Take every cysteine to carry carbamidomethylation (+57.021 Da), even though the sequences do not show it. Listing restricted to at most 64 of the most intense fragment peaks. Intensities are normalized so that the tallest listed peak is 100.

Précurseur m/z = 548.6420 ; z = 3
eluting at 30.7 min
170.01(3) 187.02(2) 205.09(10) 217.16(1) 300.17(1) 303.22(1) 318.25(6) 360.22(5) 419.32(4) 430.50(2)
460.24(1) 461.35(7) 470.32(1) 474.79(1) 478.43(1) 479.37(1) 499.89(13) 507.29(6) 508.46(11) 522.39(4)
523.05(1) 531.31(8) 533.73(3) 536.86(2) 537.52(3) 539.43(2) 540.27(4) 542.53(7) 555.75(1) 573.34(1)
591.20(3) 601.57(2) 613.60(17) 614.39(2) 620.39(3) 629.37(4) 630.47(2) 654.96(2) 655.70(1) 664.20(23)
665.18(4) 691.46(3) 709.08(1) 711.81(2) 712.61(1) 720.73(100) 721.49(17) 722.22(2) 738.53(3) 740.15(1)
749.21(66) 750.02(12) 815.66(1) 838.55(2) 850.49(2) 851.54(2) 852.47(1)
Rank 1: LKDAGLNFRPITLGE
ID confidence: 99%
Molecular formula: C74H122N20O22 | Precursor error: -0.1 ppm | Bond coverage: 5 of 14 | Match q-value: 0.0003 | Residues the ladder does not order: L1-R9, P10-I11
Annotation:
b13²⁺: 720.73
b14²⁺: 749.21
b12²⁺: 664.20
b11²⁺: 613.60
b9²⁺: 508.46
y2: 205.09
y3: 318.25
y4: 419.32
y6: 629.37
y2-H2O: 187.02
y6+i: 630.47

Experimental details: The sample analysed here came from Eubacterium limosum. Recorded for this sample: strain: ATCC 8486; genome: CP019962.1; material: cells; treatment: gamma-butyrobetaine as growth substrate; dose: 50 mM; medium: defined anaerobic low salt medium. Digested with trypsin. The instrument was Orbitrap Fusion. MS2 resolution: low (0.5 m/z tolerance).